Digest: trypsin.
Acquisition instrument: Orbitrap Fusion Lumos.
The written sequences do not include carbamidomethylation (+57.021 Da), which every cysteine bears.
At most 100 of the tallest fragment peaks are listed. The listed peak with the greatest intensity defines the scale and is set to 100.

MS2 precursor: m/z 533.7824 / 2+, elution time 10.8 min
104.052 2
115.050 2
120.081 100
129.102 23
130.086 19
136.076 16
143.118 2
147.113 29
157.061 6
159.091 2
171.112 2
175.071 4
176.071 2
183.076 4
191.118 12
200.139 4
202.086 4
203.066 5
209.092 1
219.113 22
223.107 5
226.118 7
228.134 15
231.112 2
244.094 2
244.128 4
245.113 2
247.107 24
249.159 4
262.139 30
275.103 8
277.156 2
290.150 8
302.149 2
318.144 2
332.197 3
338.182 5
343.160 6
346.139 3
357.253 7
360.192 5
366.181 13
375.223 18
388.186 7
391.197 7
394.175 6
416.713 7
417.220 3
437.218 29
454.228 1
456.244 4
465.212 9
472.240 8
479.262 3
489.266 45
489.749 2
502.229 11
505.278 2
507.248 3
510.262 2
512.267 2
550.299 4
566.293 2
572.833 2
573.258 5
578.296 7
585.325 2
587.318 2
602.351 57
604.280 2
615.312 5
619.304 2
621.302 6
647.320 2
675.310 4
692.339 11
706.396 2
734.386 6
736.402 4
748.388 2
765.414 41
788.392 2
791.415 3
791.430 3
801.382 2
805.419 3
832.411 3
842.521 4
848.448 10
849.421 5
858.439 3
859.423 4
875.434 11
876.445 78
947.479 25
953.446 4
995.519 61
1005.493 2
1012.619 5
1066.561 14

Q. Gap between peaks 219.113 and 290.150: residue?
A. A residue mass of 71.037, that of alanine (A), matches the observed gap of 71.037.

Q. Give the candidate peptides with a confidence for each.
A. AFAFSPDLAK
Assignment confidence: 98%
Next best: none

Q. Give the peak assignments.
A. 120.081 = F immonium; 129.102 = y1-18; 130.086 = y1-17; 147.113 = y1; 191.118 = a2; 200.139 = y2-18; 219.113 = b2; 290.150 = b3; 366.181 = FAF internal; 437.218 = b4; 489.749 = y9-17^2+; 621.302 = b6; 848.448 = y8; 849.421 = b8; 995.519 = y9; 1066.561 = parent

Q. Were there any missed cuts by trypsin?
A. No missed sites.

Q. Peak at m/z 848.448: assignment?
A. The ion observed at m/z 848.448 is y8. It represents the last 8 residues (AFSPDLAK), charge 1+.

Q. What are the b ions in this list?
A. b2, b3, b4, b6 and b8.